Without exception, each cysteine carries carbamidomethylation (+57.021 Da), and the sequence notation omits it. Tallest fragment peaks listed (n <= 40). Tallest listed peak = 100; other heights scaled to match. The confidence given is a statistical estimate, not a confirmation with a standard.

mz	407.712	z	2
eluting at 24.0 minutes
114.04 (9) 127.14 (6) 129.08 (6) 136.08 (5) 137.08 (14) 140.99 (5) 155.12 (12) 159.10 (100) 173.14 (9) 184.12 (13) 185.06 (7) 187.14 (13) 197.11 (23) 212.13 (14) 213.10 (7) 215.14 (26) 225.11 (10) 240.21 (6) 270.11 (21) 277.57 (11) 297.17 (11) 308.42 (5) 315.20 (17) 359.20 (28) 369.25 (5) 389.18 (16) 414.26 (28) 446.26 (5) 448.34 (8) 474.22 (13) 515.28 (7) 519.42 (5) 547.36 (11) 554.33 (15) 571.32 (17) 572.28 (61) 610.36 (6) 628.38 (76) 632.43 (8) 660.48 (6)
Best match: SVGPDFGK(+8) [0.99]
Chemical formula: C30[13C]6H55N7[15N]2O12; Bond coverage: 6 of 7; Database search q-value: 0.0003; Protein match: DNA-dependent protein kinase catalytic subunit (PRKDC, P78527); Location: 2695-2702; Organism: Homo sapiens; Order not fixed by the main ion series: S1-V2
Marked peaks:
y1-H2O: 137.08
y1: 155.12
a2: 159.10
b2: 187.14
y2: 212.13
y3: 359.20
y4: 474.22
y5: 571.32
y6-H2O: 610.36
y6: 628.38

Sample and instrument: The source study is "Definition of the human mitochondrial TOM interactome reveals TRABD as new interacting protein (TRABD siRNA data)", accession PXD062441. The sample under study is from Homo sapiens. The study maps the human mitochondrial TOM complex interactome and identifies TRABD as a new interactor. In this dataset, HEK293 cells were treated with TRABD siRNA or non-targeting siRNA, SILAC labelled, and lysates were mixed to measure the effect of TRABD knockdown on the cellular proteome, in four biological replicates with a label switch. The sample: strain: HEK293 Flp-In T-REx; material: whole cell lysate; medium: SILAC DMEM high glucose with 10% dialyzed FBS; time: 72 h after siRNA transfection; silac mix: TRABD siRNA versus non-targeting siRNA. Proteins were subjected to digestion with trypsin. Which instrument and fragmentation? Orbitrap Ascend and HCD. Low-resolution MS/MS; allow 0.5 m/z on fragment masses.